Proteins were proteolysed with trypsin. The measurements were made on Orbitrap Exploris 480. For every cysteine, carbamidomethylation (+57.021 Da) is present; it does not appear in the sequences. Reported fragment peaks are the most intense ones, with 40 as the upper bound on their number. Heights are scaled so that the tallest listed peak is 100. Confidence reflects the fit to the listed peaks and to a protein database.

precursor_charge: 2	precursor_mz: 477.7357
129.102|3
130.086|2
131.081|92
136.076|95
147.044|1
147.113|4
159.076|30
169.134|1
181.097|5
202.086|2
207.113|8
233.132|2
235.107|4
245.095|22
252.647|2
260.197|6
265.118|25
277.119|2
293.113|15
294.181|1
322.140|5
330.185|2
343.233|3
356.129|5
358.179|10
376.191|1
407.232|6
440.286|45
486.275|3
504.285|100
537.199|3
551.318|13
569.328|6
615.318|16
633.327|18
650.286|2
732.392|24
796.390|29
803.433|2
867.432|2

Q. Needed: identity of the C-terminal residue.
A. Lysine, K.

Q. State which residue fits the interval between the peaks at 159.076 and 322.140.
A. The separation is 163.064, consistent with tyrosine (Y) at residue mass 163.063.

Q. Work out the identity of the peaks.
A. 147.113 -> y1, 260.197 -> y2, 407.232 -> y3, 504.285 -> y4, 252.647 -> y4++, 633.327 -> y5, 796.390 -> y6, 867.432 -> y7, 159.076 -> b2, 322.140 -> b3, 129.102 -> y1-H2O, 130.086 -> y1-NH3, 343.233 -> y3-CH4SO, 440.286 -> y4-CH4SO, 486.275 -> y4-H2O, 569.328 -> y5-CH4SO, 615.318 -> y5-H2O, 732.392 -> y6-CH4SO, 803.433 -> y7-CH4SO, 131.081 -> a2, 207.113 -> int. AY-CO, 235.107 -> int. AY, 245.095 -> int. PM(+15.99), 265.118 -> int. YE-CO, 293.113 -> int. YE, 358.179 -> int. PM(+15.99)I, 537.199 -> int. YEPM(+15.99), 136.076 -> imm. Y

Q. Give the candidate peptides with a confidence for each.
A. SAYEPM(+15.99)IK
Assignment confidence: 99%
Could also be: none

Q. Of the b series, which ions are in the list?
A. b2 and b3.

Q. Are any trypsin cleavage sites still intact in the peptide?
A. None were missed.